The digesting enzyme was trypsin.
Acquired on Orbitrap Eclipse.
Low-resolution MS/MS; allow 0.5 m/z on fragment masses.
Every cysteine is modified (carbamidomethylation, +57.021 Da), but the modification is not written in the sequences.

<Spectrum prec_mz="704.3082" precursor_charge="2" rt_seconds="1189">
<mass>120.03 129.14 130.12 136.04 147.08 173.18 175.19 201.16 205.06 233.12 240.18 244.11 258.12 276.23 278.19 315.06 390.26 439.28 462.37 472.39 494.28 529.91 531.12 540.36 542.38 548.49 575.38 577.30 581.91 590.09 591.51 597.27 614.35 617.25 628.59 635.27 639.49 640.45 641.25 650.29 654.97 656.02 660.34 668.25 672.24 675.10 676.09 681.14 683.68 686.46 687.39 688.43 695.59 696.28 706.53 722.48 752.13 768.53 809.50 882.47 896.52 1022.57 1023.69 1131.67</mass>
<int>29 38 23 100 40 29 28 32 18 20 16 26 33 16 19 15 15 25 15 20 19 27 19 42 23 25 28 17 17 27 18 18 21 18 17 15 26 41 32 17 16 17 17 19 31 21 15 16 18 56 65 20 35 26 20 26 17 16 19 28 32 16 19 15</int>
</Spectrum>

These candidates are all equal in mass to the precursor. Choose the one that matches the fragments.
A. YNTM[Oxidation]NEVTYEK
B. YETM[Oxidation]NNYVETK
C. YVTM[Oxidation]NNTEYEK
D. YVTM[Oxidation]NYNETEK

Choose A, YNTM[Oxidation]NEVTYEK.

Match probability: 0.99
Peak identities:
mz,ion
129.14,y1-H2O+
147.08,y1+
276.23,y2+
278.19,b2+
439.28,y3+
540.36,y4+
639.49,y5+
640.45,b5+
695.59,prec-H2O++
768.53,y6+
882.47,y7+